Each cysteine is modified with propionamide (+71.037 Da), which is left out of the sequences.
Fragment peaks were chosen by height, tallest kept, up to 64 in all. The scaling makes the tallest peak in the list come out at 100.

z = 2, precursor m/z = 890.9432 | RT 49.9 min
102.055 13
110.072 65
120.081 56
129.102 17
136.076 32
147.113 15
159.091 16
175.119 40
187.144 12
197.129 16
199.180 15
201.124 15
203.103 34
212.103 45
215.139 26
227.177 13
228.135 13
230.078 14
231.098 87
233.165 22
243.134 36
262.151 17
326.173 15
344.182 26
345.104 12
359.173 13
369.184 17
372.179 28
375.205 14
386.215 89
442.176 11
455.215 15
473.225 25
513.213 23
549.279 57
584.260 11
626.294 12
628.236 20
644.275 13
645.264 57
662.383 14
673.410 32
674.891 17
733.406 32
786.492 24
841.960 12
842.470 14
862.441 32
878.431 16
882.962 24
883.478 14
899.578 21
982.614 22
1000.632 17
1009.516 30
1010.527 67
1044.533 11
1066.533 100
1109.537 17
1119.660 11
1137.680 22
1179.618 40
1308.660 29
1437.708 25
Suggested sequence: TELEELGFEALYPNR - 99%
Modifications: none
Monoisotopic mass: 1779.8679 Da
Precursor error: +2.2 ppm
Bonds covered: 11 of 14
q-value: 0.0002
Observed mass: 1779.872 Da
Peak identities: 175.119 y1 | 386.215 y3 | 549.279 y4 | 733.406 y6 | 862.441 y7 | 1009.516 y8 | 1066.533 y9 | 1179.618 y10 | 1308.660 y11 | 1437.708 y12 | 231.098 b2 | 344.182 b3 | 473.225 b4 | 369.184 y3-NH3 | 326.173 b3-H2O | 455.215 b4-H2O | 584.260 b5-H2O | 203.103 a2 | 212.103 internal PN | 215.139 internal EL-CO | 243.134 internal EL | 372.179 internal ELE | 102.055 Imm-E | 120.081 Imm-F | 136.076 Imm-Y

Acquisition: Digestion of the proteins employed trypsin. Which instrument? Q Exactive.